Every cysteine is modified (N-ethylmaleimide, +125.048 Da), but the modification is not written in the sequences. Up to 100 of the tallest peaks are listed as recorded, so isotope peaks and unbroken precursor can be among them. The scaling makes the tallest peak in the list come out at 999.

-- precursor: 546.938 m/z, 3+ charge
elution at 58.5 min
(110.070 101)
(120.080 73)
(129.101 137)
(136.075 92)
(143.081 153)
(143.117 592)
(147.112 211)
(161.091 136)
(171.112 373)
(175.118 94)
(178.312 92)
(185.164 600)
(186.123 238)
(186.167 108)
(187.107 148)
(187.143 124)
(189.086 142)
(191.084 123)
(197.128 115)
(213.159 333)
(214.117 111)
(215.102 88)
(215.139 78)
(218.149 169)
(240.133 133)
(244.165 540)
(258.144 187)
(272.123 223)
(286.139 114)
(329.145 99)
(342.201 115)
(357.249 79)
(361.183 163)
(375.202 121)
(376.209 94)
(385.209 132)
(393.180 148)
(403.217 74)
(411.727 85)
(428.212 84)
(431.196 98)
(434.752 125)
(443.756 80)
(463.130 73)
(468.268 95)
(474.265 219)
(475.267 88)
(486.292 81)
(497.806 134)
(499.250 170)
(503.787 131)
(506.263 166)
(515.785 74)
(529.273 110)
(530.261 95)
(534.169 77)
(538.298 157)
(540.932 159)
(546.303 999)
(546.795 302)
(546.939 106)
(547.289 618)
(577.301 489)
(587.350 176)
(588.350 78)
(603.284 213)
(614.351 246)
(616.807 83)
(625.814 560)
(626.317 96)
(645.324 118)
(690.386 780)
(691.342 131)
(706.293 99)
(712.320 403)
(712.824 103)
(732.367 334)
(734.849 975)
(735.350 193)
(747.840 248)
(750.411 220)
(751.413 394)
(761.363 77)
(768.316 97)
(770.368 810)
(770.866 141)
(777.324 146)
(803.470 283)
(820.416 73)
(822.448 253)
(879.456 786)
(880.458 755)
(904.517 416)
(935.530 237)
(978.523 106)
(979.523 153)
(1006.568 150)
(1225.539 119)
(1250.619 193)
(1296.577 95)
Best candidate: VASM(ox)CAIAHQELPK (confidence 0.99)
Mods: oxidation on M4
Elemental formula: C70H115N19O22S2
Cleavages seen: 12 of 13
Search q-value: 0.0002
Neutral mass: 1637.792 Da
Fragment matches:
734.849  y12^2+
770.368  y13^2+
143.117  a2
244.165  y2
751.413  y6
171.112  b2
822.448  y7
614.351  y5
935.530  y8
147.112  y1
735.350  y12^2+ iso1
258.144  b3
540.932  precursor-H2O^3+
1006.568  y9
770.866  y13^2+ iso1
129.101  y1-H2O
240.133  b3-H2O
503.787  y9^2+
546.939  precursor^3+
110.070  imm H
468.268  y8^2+
411.727  y7^2+
486.292  y4
357.249  y3
534.169  internal ASM(ox)C
761.363  y13-H2O^2+
403.217  y7-NH3^2+
463.130  internal SM(ox)C

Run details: Species listed for the study: Yarrowia lipolytica and Rhodotorula toruloides. Sample details: strain: IFO0880; material: cells; method: label-free data-dependent acquisition, Orbitrap Fusion Lumos. Peptides were generated by digestion with trypsin. Ion dissociation was performed by HCD.